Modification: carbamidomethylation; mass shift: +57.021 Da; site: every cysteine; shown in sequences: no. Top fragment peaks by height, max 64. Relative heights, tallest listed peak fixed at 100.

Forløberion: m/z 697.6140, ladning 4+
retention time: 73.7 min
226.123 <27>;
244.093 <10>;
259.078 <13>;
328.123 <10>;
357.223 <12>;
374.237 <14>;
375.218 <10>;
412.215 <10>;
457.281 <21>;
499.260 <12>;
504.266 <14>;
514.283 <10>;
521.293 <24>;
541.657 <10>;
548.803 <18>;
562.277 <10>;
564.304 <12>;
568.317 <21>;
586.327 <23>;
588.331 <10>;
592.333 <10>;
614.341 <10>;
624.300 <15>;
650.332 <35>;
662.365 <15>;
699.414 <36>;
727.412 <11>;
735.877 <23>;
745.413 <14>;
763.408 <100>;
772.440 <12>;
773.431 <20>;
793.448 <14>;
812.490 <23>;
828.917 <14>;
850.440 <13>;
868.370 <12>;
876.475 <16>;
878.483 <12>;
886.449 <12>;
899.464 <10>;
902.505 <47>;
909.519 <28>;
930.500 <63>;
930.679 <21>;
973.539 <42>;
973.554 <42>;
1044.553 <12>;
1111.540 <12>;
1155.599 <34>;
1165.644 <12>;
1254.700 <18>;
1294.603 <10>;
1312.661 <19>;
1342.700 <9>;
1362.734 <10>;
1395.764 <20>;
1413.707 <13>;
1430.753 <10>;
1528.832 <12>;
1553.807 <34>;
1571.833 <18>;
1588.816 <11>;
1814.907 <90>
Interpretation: GTPGVRPQHPQVSETQDPLLEM[Oxidation]NLK [0.90]
Calculated monoisotopic mass: 2786.4021 Da | Precursor error: +8.9 ppm | Bond coverage: 11 of 24 | From protein: Small ribosomal subunit protein mS23 (LOC108708365, A0A8J0UI92) | Organism: Xenopus laevis
Labelled peaks: 244.093 int QD | 374.237 y(3) | 412.215 b(5) | 514.283 b(10)²⁺ | 568.317 b(6) | 650.332 y(11)-H2O²⁺ | 735.877 b(14)²⁺ | 763.408 y(6) | 812.490 y(7)-CH4SO | 850.440 b(16)²⁺ | 876.475 y(7) | 930.500 b(9) | 973.539 y(8) | 1155.599 b(11) | 1312.661 b(24)-NH3²⁺ | 1553.807 b(15)-H2O | 1814.907 b(17)

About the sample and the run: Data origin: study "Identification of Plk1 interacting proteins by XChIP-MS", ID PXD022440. Sample species: Xenopus laevis. Formaldehyde cross-linked nuclei, sonication, immunoprecipitation with anti-Plk1 or pre-immune serum on protein A Sepharose, short SDS-PAGE, in-gel trypsin digestion; nanoRSLC C18 75 cm, 180 min gradient, TripleTOF 4600, DDA top 20 CID. Conditions of this sample: material: chromatin immunoprecipitate from sperm nuclei replicated in egg extract; extract: formaldehyde cross-linked chromatin immunoprecipitation, in-gel tryptic digest. Peptides were generated by digestion with trypsin. Data acquired on TripleTOF 4600.